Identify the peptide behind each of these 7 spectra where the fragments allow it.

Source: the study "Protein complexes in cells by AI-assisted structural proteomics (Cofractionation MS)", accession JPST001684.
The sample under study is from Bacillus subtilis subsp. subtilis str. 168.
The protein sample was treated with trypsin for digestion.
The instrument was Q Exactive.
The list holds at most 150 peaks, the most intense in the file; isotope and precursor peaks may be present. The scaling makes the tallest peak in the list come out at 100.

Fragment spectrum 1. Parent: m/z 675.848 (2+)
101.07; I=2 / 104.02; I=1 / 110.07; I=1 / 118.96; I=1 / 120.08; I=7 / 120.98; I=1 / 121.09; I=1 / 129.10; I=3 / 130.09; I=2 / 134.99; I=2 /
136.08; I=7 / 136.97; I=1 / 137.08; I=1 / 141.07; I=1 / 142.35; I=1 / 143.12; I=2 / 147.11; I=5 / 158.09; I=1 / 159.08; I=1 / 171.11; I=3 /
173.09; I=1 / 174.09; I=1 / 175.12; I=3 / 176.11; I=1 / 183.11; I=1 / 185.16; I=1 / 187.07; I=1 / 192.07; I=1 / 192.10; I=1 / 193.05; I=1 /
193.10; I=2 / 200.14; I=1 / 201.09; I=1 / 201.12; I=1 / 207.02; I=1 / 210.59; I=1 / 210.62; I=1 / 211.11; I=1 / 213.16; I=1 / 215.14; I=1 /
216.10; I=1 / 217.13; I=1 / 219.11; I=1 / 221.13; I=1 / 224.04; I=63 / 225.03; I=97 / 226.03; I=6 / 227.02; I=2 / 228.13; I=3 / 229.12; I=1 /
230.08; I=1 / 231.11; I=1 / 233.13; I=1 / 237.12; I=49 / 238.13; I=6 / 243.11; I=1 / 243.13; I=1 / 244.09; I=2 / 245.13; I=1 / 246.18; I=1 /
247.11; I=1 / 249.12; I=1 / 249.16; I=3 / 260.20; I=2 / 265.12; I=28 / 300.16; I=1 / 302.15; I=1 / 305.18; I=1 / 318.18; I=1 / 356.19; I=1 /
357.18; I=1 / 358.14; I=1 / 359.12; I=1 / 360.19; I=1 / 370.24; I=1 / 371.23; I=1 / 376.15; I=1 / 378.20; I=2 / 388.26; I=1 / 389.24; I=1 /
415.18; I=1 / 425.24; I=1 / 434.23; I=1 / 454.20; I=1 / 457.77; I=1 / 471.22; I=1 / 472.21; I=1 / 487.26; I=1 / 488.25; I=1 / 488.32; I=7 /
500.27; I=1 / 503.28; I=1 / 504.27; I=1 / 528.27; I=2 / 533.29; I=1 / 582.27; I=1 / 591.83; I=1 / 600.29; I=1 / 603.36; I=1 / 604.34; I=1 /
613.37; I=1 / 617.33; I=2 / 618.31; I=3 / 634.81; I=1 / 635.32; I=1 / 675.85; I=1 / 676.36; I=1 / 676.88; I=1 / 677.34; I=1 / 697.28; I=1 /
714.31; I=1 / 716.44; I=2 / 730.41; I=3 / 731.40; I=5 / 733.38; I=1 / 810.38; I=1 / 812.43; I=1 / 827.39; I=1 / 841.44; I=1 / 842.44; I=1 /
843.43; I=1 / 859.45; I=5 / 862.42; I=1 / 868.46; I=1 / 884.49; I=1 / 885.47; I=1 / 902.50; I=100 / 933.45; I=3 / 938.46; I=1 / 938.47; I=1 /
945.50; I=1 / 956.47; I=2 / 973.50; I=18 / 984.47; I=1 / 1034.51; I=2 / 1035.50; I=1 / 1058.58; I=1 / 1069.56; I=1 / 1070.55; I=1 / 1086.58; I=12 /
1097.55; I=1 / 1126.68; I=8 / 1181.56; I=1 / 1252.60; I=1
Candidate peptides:
- TYINQLN(+0.98)DQIK (confidence 90%)
Modified residues: deamidation on N7
Molecular formula: C59H95N15O21
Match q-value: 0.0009
Interpreted peaks:
a(2): 237.12
b(2): 265.12
y(8): 973.50
y(9): 1086.58
imm(Y): 136.08
a(2) M+1: 238.13
y(1): 147.11
y(6): 731.40
y(7): 859.45
y(1)-H2O: 129.10
y(5): 618.31
y(8)-NH3: 956.47
imm(Q): 101.07
y(2): 260.20
y(1)-NH3: 130.09
b(3): 378.20
internal QLN(+0.98): 357.18
internal INQ: 356.19
y(3)-NH3: 371.23
internal NQLN(+0.98): 471.22
y(9)-NH3: 1069.56
y(4): 503.28
y(3): 388.26
b(3)-H2O: 360.19
y(7)-H2O: 841.44
y(3)-H2O: 370.24
internal QLN(+0.98)D: 472.21
internal N(+0.98)DQ: 359.12
b(2)-H2O: 247.11
imm(Y) M+1: 137.08
parent²⁺: 675.85
y(8)²⁺: 487.26

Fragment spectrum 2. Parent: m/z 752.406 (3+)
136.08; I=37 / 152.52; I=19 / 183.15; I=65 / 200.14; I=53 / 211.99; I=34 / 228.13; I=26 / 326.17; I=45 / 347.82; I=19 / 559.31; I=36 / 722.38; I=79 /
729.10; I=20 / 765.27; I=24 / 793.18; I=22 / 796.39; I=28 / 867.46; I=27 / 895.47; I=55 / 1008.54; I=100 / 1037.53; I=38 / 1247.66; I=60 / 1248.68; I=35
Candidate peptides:
- R(+14.02)DDQPIGVIPIDSIYTPVSR (confidence 15%)
- RD(+14.02)DQPIGVIPIDSIYTPVSR (confidence 10%)
- RDD(+14.02)QPIGVIPIDSIYTPVSR (confidence 10%)
Interpreted peaks under the best match:
b(9): 1008.54
y(6): 722.38
y(11): 1247.66
b(8): 895.47
internal PID: 326.17
y(9): 1037.53
imm(Y): 136.08
y(5): 559.31
b(7): 796.39
a(8): 867.46

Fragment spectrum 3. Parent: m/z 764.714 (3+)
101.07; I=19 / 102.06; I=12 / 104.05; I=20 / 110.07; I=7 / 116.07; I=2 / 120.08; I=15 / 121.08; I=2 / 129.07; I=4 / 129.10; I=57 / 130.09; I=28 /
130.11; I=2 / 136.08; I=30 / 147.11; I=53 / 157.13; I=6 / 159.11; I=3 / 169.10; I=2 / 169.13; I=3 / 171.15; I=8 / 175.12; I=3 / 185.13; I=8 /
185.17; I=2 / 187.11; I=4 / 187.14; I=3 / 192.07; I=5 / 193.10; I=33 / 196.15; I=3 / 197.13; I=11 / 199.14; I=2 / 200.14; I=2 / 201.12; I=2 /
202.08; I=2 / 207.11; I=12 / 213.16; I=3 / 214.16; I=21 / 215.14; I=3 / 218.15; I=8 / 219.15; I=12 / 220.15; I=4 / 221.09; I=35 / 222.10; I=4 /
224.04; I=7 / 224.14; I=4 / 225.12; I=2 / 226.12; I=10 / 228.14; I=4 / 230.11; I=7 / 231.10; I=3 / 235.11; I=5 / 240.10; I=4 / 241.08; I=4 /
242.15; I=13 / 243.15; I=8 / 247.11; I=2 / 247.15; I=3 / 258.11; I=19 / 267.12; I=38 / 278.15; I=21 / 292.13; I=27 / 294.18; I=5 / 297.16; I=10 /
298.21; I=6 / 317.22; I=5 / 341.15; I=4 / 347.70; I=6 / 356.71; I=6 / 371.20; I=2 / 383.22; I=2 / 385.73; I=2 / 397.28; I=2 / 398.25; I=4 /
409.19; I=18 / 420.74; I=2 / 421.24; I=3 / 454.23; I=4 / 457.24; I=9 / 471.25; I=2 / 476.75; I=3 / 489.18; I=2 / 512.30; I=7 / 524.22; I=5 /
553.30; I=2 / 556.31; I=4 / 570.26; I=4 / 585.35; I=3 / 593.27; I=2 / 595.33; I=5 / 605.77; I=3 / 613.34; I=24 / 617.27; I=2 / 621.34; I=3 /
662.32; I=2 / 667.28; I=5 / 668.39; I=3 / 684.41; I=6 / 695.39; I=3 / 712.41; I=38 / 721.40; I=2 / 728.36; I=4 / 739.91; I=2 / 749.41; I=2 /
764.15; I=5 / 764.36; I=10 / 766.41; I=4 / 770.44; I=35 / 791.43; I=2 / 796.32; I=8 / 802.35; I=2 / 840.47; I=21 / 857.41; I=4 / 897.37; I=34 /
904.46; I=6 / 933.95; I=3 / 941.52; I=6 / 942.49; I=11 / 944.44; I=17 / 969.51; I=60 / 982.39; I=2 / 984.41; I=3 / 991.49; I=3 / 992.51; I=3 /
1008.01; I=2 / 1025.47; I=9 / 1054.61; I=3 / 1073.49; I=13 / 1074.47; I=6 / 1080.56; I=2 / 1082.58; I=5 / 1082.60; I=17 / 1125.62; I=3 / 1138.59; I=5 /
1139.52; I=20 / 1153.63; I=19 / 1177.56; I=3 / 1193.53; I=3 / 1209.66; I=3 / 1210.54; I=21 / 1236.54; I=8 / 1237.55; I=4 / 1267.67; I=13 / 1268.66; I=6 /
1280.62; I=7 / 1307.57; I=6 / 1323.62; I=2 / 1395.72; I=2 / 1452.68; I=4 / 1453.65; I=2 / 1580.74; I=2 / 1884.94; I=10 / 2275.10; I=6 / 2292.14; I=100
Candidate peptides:
- RAGINTVQELANKTEE(+14.02)DMMK (confidence 85%)
Modified residues: methylation on E16
Molecular formula: C94H162N28O34S2
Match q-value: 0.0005
Interpreted peaks:
parent: 2292.14
b(9): 969.51
y(1)-H2O: 129.10
y(1): 147.11
b(7): 712.41
y(7): 897.37
y(1)-NH3: 130.09
b(6): 613.34
y(2): 278.15
y(10): 1210.54
b(8): 840.47
y(9): 1139.52
imm(M): 104.05
imm(Q): 101.07
b(11): 1153.63
y(3): 409.19
b(10): 1082.60
internal AGI: 242.15
b(12): 1267.67
imm(E): 102.06
b(17)²⁺: 942.49
y(8): 1025.47
y(6): 796.32
b(5): 512.30
b(7)-H2O²⁺: 347.70
b(7)²⁺: 356.71
a(7): 684.41
a(9): 941.52
y(5): 667.28
y(4): 524.22
b(6)-H2O: 595.33
b(4): 398.25
y(12): 1452.68
y(9)²⁺: 570.26
b(17)-NH3²⁺: 933.95
b(7)-NH3: 695.39
y(10)-NH3: 1193.53
b(9)-NH3²⁺: 476.75
a(6): 585.35
y(10)²⁺: 605.77
y(1)-H2O M+1: 130.11
internal QEL: 371.20
internal TEE(+14.02)D: 489.18
b(14)-H2O²⁺: 739.91
y(13): 1580.74
b(8)²⁺: 420.74
y(11): 1323.62
y(11)²⁺: 662.32
b(18)²⁺: 1008.01

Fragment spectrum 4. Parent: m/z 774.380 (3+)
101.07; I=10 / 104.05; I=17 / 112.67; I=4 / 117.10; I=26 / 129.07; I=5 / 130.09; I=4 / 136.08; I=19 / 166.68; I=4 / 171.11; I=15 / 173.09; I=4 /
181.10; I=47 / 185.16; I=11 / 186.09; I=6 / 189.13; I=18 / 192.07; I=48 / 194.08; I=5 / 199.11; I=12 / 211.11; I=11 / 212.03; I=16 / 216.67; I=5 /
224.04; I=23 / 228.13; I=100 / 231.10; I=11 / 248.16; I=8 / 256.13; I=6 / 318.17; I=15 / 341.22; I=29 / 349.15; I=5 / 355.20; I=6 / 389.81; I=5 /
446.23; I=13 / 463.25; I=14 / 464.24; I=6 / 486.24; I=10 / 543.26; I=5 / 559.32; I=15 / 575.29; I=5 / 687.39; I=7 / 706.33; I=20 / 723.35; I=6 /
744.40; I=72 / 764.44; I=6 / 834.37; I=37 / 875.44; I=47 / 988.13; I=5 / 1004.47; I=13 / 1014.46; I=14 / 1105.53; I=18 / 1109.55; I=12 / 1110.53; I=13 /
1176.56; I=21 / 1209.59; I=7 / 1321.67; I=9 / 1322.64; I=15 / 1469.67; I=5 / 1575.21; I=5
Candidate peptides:
- MPSAVGYQPTLATEMGQLQER(+14.02) (confidence 60%)
- MPSAVGYQPTLATEMGQLQE(+14.02)R (confidence 25%)
Interpreted peaks under the best match:
internal AVG: 228.13
y(6): 744.40
y(7): 875.44
internal PT-H2O: 181.10
b(8): 834.37
y(10): 1176.56
b(7): 706.33
imm(Y): 136.08
y(9): 1105.53
y(1): 189.13
imm(M): 104.05
y(2): 318.17
y(4): 559.32
internal AV: 171.11
b(10)-H2O: 1014.46
y(8): 1004.47
y(3): 446.23
internal PT: 199.11
internal TE: 231.10
imm(Q): 101.07
b(5): 486.24
y(5): 687.39
internal GQ: 186.09
internal PSAV: 355.20
internal PSA: 256.13
internal GYQ: 349.15
b(6): 543.26
internal PSAVGY: 575.29
internal AT: 173.09

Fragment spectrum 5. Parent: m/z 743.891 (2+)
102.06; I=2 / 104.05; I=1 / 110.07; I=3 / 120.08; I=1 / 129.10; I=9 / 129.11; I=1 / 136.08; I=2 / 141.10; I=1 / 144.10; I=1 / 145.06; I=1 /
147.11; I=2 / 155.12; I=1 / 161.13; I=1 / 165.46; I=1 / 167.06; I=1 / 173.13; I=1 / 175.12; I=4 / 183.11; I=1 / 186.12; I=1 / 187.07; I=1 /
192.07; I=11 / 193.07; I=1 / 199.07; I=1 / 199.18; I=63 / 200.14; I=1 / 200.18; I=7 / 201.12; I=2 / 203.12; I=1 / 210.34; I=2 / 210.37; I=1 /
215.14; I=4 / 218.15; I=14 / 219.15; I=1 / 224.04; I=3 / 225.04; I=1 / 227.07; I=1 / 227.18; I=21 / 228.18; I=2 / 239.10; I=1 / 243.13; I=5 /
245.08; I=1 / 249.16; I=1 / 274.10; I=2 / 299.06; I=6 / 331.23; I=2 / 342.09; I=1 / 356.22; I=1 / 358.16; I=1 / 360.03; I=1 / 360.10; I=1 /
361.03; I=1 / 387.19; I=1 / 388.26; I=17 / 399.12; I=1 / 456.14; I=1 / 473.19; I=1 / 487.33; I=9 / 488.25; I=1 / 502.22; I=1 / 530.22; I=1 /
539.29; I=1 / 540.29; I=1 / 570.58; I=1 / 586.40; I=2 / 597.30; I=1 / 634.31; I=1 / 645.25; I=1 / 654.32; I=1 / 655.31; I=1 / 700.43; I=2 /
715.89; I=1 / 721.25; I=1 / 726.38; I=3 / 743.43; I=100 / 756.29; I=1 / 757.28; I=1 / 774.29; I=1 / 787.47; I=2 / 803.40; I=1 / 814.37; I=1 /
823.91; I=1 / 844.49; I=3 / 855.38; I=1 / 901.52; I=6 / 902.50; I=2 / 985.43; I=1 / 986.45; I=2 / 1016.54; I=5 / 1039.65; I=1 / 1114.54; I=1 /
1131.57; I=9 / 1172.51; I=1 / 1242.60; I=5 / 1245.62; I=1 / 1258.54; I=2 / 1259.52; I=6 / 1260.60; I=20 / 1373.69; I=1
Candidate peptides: no reliable match

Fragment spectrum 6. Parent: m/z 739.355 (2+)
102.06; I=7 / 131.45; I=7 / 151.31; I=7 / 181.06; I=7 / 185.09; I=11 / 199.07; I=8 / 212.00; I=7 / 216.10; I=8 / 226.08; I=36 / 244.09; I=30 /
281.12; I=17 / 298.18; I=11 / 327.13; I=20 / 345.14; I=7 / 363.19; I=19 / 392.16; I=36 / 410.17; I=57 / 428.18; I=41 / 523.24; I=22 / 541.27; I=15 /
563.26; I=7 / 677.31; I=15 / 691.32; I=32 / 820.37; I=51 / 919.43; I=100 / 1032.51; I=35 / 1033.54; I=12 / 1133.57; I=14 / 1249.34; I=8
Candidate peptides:
- ENTTIVEGAGE(+14.02)TDK (confidence 70%)
- ENTTIVE(+14.02)GAGETDK (confidence 15%)
Interpreted peaks under the best match:
y(9): 919.43
y(8): 820.37
b(4)-H2O: 428.18
b(2)-H2O: 226.08
y(10): 1032.51
y(7): 691.32
b(2): 244.09
b(3)-H2O: 327.13
y(3): 363.19
b(5)-H2O: 541.27
y(11): 1133.57
a(2): 216.10
b(3): 345.14
a(1): 102.06
y(5): 563.26

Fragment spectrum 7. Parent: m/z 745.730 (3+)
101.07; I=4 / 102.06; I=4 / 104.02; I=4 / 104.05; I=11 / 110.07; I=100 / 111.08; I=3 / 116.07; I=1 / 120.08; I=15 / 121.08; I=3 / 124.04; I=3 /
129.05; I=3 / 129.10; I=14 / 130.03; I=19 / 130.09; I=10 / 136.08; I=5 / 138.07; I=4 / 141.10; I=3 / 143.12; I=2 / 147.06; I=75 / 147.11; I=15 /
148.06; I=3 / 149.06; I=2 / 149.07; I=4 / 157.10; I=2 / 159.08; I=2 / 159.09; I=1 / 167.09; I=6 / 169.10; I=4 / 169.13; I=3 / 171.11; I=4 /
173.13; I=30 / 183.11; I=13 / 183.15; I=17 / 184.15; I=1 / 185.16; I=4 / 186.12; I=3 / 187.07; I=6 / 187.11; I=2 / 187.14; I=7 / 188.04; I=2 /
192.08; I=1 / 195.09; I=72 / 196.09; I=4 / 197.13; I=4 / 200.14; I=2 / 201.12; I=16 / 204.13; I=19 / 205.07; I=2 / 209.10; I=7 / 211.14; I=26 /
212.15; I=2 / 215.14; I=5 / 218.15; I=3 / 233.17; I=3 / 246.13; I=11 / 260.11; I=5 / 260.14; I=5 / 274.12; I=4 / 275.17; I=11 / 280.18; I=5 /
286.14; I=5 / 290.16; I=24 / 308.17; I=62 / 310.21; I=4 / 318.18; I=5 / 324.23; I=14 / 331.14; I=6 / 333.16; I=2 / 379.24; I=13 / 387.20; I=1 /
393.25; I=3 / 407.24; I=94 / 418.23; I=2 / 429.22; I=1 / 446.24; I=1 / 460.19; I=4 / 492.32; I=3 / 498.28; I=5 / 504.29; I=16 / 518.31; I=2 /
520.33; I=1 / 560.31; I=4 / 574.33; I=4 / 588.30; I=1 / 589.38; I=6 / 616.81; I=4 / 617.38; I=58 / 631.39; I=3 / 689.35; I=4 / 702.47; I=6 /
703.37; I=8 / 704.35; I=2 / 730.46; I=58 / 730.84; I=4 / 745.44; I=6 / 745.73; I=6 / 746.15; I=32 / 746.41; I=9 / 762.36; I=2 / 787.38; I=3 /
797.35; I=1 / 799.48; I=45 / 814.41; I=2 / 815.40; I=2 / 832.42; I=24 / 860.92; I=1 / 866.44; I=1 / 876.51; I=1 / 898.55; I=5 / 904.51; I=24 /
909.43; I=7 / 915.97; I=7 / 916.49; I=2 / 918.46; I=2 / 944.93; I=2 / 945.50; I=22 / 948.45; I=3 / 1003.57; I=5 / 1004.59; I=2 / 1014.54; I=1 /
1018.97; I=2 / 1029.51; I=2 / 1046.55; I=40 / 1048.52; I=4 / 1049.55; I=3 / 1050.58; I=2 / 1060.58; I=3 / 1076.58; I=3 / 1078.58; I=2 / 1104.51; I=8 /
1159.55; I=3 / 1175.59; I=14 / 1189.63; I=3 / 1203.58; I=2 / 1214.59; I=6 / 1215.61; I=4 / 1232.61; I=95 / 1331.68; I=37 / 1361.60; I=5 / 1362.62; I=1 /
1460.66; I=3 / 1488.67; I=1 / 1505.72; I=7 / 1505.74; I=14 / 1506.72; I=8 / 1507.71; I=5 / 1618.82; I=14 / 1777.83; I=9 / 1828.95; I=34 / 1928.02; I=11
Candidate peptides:
- HGIVPIIC[+71.0371]VGETLEERE[+14.0157]AGK (confidence 15%)
- HGIVPIIC[+71.0371]VGETLEER[+14.0157]EAGK (confidence 10%)
- HGIVPIIC[+71.0371]VGETLEE[+14.0157]REAGK (confidence 10%)
Interpreted peaks under the best match:
imm(H): 110.07
y(11): 1232.61
b(4): 407.24
b(2): 195.09
b(3): 308.17
b(6): 617.38
b(7): 730.46
y(9): 1046.55
y(12): 1331.68
y(16): 1828.95
internal PI: 211.14
b(3)-H2O: 290.16
b(8): 904.51
y(7): 832.42
y(8): 945.50
y(2): 204.13
internal PI-CO: 183.15
b(5): 504.29
y(1): 147.11
y(10): 1175.59
y(14): 1618.82
internal PII: 324.23
y(1)-H2O: 129.10
a(4): 379.24
y(17): 1928.02
internal C[+71.0371]V-CO: 246.13
y(3): 275.17
y(1)-NH3: 130.09
y(13) M+1: 1506.72
y(6): 703.37
internal TL-CO: 187.14
y(13): 1505.72
internal C[+71.0371]VG: 331.14
a(2): 167.09
a(7): 702.47
parent³⁺: 745.73
y(11)-H2O: 1214.59
a(6): 589.38
internal GE: 187.07
a(3): 280.18
internal VGE: 286.14
internal PIIC[+71.0371]: 498.28
internal TL: 215.14
b(9): 1003.57
b(2) M+1: 196.09
imm(E): 102.06
internal C[+71.0371]V: 274.12
y(5): 574.33
internal C[+71.0371]VGE: 460.19
internal GI: 171.11
internal IVP: 310.21
y(11)²⁺: 616.81
internal VP: 197.13
y(19)²⁺: 1049.55
imm(H) M+1: 111.08
b(11): 1189.63
y(2)-H2O: 186.12
b(10): 1060.58
internal VP-CO: 169.13
y(2)-NH3: 187.11
internal GI-CO: 143.12
internal PI M+1: 212.15
y(4): 418.23
y(7)-H2O: 814.41
internal GE-CO: 159.08
y(7)-NH3: 815.40
internal VG: 157.10
y(9)-NH3: 1029.51
y(10)²⁺: 588.30
y(13)-NH3: 1488.67
y(15)²⁺: 866.44
internal PI-CO M+1: 184.15
internal IC[+71.0371]V: 387.20
a(8): 876.51